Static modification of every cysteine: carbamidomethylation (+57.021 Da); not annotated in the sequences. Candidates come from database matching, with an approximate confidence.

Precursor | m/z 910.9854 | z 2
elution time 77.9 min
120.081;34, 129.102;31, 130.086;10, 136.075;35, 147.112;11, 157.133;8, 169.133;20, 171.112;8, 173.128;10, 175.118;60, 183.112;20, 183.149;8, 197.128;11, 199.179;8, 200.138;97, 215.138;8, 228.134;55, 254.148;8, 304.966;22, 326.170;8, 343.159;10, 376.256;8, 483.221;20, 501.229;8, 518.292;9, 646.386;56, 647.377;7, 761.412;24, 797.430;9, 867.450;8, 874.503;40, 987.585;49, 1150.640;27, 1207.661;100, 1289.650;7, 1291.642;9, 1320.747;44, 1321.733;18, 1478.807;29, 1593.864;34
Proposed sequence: NLDGTLGYLLDKETLR 99%
PTMs: none
Molecular formula: C80H133N21O27
Explained intensity: 74%
Bonds covered: 11 of 15
Measured neutral mass: 1819.956 Da
Order taken from the database: N1-L2, G4-T5, E13-L15
Fragment assignments:
120.081;34 ?, 129.102;31 ?, 130.086;10 ?, 136.075;35 imm Y, 147.112;11 ?, 157.133;8 ?, 169.133;20 ?, 171.112;8 int LG, 173.128;10 ?, 175.118;60 y1, 183.112;20 ?, 183.149;8 ?, 197.128;11 int TL-H2O, 199.179;8 ?, 200.138;97 a2, 215.138;8 int TL, 228.134;55 b2, 254.148;8 ?, 304.966;22 ?, 326.170;8 ?, 343.159;10 b3, 376.256;8 ?, 483.221;20 b5-H2O, 501.229;8 b5, 518.292;9 y4, 646.386;56 y5, 647.377;7 ?, 761.412;24 y6, 797.430;9 y14^2+, 867.450;8 ?, 874.503;40 y7, 987.585;49 y8, 1150.640;27 y9, 1207.661;100 y10, 1289.650;7 ?, 1291.642;9 ?, 1320.747;44 y11, 1321.733;18 ?, 1478.807;29 y13, 1593.864;34 y14

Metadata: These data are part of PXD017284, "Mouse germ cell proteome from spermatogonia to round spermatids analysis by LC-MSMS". The sample was obtained from Mus musculus. Sample details: material: male germ cells; fraction: fraction 3. Digest: trypsin. Fragmentation: HCD; instrument: Q Exactive HF.